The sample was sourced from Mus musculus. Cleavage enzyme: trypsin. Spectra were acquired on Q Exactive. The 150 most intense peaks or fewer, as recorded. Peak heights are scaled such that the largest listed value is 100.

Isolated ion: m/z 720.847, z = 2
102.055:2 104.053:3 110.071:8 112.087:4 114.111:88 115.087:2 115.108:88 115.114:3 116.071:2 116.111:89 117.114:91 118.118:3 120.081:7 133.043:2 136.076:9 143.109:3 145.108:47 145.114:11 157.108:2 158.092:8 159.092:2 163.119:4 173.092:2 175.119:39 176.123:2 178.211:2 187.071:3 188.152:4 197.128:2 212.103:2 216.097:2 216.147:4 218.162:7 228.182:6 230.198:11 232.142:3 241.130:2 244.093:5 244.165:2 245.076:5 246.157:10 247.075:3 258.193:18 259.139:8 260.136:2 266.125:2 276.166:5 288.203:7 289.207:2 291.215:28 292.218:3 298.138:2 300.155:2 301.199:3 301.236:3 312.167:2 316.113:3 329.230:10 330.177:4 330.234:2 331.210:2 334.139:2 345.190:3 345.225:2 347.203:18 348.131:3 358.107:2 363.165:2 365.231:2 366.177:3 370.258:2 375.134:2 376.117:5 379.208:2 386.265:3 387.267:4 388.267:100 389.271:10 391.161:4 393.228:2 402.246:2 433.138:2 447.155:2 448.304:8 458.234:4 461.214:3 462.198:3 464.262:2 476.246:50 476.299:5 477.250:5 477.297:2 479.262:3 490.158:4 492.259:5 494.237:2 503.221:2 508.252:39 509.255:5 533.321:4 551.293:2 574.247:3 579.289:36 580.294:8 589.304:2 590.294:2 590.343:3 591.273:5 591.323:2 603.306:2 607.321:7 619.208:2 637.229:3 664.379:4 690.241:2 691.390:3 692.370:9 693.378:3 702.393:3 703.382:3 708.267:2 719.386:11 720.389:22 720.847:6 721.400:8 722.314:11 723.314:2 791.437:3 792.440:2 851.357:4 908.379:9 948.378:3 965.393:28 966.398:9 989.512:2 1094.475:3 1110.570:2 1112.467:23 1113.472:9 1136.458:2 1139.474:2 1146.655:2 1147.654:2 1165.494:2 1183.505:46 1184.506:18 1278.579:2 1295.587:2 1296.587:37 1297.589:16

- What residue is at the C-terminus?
  Arginine (R).

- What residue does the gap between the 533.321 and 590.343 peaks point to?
  A difference of 57.022 is observed; it matches glycine (G), residue mass 57.021.

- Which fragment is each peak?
  - 102.06: Imm-E
- 104.05: Imm-M
- 112.09: Imm-R-NH3
- 114.11: tag reporter
- 115.11: tag reporter
- 115.11: tag reporter
- 116.11: tag reporter
- 117.11: tag reporter
- 118.12: tag reporter M+1
- 120.08: Imm-F
- 145.11: tag ion
- 157.11: y1-H2O
- 158.09: y1-NH3
- 175.12: y1
- 176.12: y1 M+1
- 230.20: a1
- 244.09: int GGE
- 258.19: b1
- 259.14: y2-NH3
- 276.17: y2
- 301.24: a2
- 316.11: int DEA
- 329.23: b2
- 330.18: y3-NH3
- 330.23: b2 M+1
- 347.20: y3
- 358.11: int EMD-H2O
- 375.13: int GGEM
- 376.12: int EMD
- 391.16: int FGGE
- 433.14: int GEMD
- 447.16: int MDEA
- 448.30: a3
- 458.23: y4-H2O
- 476.25: y4
- 476.30: b3
- 477.25: y4 M+1
- 533.32: b4
- 574.25: y5-NH3
- 590.34: b5
- 591.27: y5
- 720.85: prec^2+
- 851.36: y7
- 908.38: y8
- 948.38: y9-NH3
- 965.39: y9
- 966.40: y9 M+1
- 1112.47: y10
- 1113.47: y10 M+1
- 1165.49: y11-H2O
- 1183.51: y11
- 1184.51: y11 M+1

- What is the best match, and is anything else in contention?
  [+144.1021]-IAFGGEMDEATR - 99%